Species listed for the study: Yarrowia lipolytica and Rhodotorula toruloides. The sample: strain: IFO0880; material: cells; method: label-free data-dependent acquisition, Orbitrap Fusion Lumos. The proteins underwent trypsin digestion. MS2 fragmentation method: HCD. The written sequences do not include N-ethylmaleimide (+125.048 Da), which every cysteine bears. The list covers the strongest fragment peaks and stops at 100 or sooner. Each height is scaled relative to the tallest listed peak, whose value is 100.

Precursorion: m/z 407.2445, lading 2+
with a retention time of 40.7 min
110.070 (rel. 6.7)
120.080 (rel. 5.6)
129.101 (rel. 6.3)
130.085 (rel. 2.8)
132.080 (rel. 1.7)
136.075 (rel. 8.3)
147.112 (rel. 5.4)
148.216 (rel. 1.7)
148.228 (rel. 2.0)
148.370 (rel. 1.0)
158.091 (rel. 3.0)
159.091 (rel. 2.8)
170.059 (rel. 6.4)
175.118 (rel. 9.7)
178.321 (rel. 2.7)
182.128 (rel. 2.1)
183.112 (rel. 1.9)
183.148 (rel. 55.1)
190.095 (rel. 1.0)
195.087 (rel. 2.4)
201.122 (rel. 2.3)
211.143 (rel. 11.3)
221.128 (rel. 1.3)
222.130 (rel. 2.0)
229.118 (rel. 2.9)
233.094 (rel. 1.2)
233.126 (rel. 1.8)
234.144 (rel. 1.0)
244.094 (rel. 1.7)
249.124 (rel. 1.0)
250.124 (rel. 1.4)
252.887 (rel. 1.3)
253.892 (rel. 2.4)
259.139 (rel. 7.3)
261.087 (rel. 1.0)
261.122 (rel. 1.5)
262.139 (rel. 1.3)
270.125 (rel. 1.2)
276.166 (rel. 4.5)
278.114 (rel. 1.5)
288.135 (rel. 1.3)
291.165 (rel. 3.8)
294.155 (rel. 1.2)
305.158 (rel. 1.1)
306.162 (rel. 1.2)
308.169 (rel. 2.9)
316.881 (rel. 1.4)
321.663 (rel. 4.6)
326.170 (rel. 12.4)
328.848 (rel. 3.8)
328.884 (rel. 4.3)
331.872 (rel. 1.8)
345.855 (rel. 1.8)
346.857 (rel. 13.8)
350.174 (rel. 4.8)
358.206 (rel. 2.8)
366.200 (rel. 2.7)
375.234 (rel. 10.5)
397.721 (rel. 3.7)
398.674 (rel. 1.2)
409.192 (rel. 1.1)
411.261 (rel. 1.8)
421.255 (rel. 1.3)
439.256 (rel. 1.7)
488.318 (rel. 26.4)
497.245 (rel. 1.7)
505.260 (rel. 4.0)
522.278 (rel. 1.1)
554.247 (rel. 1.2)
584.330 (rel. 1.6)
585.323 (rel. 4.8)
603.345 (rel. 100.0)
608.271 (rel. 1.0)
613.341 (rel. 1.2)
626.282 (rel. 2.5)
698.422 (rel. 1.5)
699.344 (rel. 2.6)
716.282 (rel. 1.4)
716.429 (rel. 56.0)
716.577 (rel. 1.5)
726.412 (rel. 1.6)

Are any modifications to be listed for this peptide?
The answer is no.

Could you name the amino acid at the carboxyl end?
Arginine, R.

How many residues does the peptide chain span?
7 residues in total.

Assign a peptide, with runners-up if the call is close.
PLDIVTR [very strong]

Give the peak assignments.
y1-NH3 = 158.091 | y1 = 175.118 | int VT-H2O = 183.112 | a2 = 183.148 | int VT = 201.122 | b2 = 211.143 | int LD = 229.118 | y2-NH3 = 259.139 | y2 = 276.166 | b3 = 326.170 | y3-NH3 = 358.206 | y3 = 375.234 | a4 = 411.261 | b4 = 439.256 | y4 = 488.318 | y5 = 603.345 | y6-H2O = 698.422 | y6 = 716.429

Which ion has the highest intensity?
That's y5 at m/z 603.345, in other words the last 5 residues (DIVTR), charge 1+.

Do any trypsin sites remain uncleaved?
No missed sites.

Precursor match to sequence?
The error is -1.4 ppm relative to the theoretical m/z of 407.2451.

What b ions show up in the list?
b2, b3 and b4.